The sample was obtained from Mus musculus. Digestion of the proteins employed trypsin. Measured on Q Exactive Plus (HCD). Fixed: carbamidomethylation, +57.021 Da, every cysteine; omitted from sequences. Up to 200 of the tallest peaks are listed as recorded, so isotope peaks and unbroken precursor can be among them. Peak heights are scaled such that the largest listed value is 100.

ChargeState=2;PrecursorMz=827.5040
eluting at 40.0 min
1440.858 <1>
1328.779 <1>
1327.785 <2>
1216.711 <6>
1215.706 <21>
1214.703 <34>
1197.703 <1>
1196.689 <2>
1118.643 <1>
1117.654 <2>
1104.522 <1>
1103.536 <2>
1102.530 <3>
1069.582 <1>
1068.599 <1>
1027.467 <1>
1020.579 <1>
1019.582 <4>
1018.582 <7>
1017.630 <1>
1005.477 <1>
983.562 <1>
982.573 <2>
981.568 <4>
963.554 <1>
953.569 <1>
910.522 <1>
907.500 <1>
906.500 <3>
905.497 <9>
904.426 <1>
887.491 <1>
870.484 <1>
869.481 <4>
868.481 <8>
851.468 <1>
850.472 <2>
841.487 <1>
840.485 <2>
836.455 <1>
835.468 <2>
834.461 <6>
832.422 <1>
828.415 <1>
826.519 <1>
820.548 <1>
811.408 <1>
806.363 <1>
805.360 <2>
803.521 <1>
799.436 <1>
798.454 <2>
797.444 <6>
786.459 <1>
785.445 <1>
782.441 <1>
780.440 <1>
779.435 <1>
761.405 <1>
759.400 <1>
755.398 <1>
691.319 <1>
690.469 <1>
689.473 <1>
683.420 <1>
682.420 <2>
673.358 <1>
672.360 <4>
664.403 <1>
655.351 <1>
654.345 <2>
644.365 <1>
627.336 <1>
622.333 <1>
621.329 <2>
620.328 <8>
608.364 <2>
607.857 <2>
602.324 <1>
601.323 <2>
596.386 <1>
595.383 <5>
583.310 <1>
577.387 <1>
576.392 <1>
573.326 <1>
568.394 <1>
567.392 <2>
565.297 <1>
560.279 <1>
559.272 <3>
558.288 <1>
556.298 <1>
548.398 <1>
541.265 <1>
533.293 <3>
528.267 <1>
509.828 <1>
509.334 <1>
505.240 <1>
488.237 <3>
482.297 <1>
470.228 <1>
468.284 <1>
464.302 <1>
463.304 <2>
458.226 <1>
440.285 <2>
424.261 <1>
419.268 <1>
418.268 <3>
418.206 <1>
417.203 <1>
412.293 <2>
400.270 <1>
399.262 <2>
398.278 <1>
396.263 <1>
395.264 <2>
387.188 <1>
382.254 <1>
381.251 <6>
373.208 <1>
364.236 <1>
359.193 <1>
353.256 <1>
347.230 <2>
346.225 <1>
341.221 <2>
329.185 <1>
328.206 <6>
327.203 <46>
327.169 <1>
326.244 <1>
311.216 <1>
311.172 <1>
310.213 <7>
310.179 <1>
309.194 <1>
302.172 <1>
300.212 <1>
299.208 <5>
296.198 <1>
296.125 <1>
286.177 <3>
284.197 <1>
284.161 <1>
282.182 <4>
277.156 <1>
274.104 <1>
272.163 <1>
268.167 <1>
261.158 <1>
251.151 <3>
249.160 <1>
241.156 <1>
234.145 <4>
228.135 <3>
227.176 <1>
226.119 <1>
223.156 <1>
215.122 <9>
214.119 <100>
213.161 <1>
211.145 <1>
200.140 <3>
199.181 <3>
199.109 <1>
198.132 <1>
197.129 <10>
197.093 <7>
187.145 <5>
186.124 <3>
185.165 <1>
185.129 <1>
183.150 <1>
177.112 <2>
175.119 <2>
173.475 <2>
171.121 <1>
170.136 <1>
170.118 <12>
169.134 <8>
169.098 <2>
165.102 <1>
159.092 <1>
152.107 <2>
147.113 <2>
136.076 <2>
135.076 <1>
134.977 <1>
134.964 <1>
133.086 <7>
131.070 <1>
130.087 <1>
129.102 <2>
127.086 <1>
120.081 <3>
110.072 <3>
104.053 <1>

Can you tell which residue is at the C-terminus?
That is lysine (K).

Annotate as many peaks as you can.
147.113 -> y1 +K | 234.145 -> y2 +S | 347.230 -> y3 +I | 418.268 -> y4 +A | 533.293 -> y5 +D | 620.328 -> y6 +S | 834.461 -> y7 +K[hydroxyisobutyryl] | 905.497 -> y8 +A | 1018.582 -> y9 +I | 1117.654 -> y10 +V | 1214.703 -> y11 +P | 607.857 -> y11(2+) | 1327.785 -> y12 +I | 664.403 -> y12(2+) | 214.119 -> b2 +VN | 327.203 -> b3 +I | 440.285 -> b4 +I | 129.102 -> y1-18 | 130.087 -> y1-17 | 887.491 -> y8-18 | 1196.689 -> y11-18 | 197.093 -> b2-17 | 309.194 -> b3-18 | 310.179 -> b3-17 | 1017.630 -> b9-17 | 186.124 -> a2 | 299.208 -> a3 | 412.293 -> a4 | 169.134 -> internal PV-28 | 183.150 -> internal IP-28 | 185.129 -> internal IA | 185.165 -> internal VI-28 | 197.129 -> internal PV | 199.181 -> internal II-28 | 200.140 -> internal NI-28 | 211.145 -> internal IP | 213.161 -> internal VI | 227.176 -> internal II | 228.135 -> internal NI | 272.163 -> internal AIS | 274.104 -> internal SDA | 284.161 -> internal K[hydroxyisobutyryl]S-18 | 284.197 -> internal VIA | 286.177 -> internal AK[hydroxyisobutyryl] | 302.172 -> internal K[hydroxyisobutyryl]S | 310.213 -> internal IPV | 341.221 -> internal NII | 373.208 -> internal AK[hydroxyisobutyryl]S | 381.251 -> internal PVIA | 387.188 -> internal SDAI | 399.262 -> internal IAK[hydroxyisobutyryl] | 417.203 -> internal K[hydroxyisobutyryl]SD | 488.237 -> internal AK[hydroxyisobutyryl]SD | 595.383 -> internal PVIAK[hydroxyisobutyryl] | 682.420 -> internal PVIAK[hydroxyisobutyryl]S | 170.136 -> internal PV-28 iso1 | 198.132 -> internal PV iso1 | 215.122 -> b2 iso1 | 300.212 -> a3 iso1 | 311.216 -> internal IPV iso1 | 328.206 -> b3 iso1 | 382.254 -> internal PVIA iso1 | 418.206 -> internal K[hydroxyisobutyryl]SD iso1 | 419.268 -> y4 iso1 | 596.386 -> internal PVIAK[hydroxyisobutyryl] iso1 | 608.364 -> y11(2+) iso1 | 621.329 -> y6 iso1 | 622.333 -> y6 iso2 | 683.420 -> internal PVIAK[hydroxyisobutyryl]S iso1 | 835.468 -> y7 iso1 | 906.500 -> y8 iso1 | 907.500 -> y8 iso2 | 1019.582 -> y9 iso1 | 1020.579 -> y9 iso2 | 1197.703 -> y11-18 iso1 | 1215.706 -> y11 iso1 | 1216.711 -> y11 iso2 | 1328.779 -> y12 iso1

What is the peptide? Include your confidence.
* VNIIPVIAK[hydroxyisobutyryl]SDAISK (90%)

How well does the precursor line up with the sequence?
Calculated m/z 827.4929 implies an error of +13.4 ppm.

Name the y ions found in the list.
y1, y2, y3, y4, y5, y6, y7, y8, y9, y10, y11 and y12.

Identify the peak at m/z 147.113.
The peak at m/z 147.113 is y1: the last residue (K), charge 1+.